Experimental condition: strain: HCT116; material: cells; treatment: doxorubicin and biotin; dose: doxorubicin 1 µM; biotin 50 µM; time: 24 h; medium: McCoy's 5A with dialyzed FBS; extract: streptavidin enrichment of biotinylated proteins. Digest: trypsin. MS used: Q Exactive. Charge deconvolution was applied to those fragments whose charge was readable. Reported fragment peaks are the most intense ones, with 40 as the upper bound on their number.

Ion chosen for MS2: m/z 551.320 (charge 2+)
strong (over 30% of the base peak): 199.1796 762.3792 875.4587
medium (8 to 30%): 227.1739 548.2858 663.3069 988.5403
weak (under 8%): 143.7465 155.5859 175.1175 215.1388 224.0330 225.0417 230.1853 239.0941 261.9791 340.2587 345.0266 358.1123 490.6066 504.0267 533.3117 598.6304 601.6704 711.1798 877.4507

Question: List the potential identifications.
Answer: ILLVDEIMR, probability 0.99

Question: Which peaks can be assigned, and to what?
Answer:
y1 +R 175.1175
y4 +EIM 548.2858
y5 +D 663.3069
y6 +V 762.3792
y7 +L 875.4587
y8 +L 988.5403
b2 +IL 227.1739
b3 +L 340.2587
a2 199.1796

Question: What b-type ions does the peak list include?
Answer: b2 and b3.

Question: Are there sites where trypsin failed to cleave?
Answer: No missed cleavages.